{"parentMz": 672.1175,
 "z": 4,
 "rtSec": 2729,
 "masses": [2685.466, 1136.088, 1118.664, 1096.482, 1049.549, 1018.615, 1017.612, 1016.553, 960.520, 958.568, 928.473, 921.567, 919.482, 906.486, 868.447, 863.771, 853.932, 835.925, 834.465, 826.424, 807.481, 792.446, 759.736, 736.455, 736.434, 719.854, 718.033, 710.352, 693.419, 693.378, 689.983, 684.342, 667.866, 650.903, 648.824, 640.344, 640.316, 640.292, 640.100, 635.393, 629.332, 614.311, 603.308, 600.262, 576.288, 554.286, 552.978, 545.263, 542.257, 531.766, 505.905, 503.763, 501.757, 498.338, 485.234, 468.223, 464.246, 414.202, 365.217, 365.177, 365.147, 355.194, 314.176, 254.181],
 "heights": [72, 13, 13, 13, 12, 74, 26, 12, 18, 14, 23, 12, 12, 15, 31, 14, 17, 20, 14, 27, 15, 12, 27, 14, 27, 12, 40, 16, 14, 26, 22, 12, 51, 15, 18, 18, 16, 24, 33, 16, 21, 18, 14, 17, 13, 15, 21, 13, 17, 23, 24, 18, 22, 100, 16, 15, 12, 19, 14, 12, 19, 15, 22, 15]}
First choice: KPALAEYWAHEASLTPLATHPLLR (good, 90%)
Mods: none
Molecular formula: C125H193N33O33
Theoretical neutral mass: 2684.4439 Da
Intensity explained: 24%
Bonds covered: 8 of 23
Protein: Cytoplasmic protein (CCNA_03433, A0A0H3CD31)
Residues: 79-102
Order not shown by the fragments: K1-E11, S13-L14, P16-L17, P21-R24
What each peak is:
mz,ion
498.338,y4
635.393,y5 +H
736.455,y6 +T
807.481,y7 +A
1017.612,y9 +PL
1118.664,y10 +T
648.824,b11(2+)
684.342,b12(2+) +A
650.903,y12-H2O(2+)
640.316,b11-NH3(2+)
826.424,b15-NH3(2+)
667.866,p-NH3(4+)

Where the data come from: Sample source (organism): Caulobacter vibrioides NA1000. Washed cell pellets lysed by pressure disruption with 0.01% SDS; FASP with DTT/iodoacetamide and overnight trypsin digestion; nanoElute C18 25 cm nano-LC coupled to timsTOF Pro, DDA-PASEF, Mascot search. The sample: strain: NA1000; material: whole cells. The proteins underwent trypsin digestion. MS used: timsTOF Pro.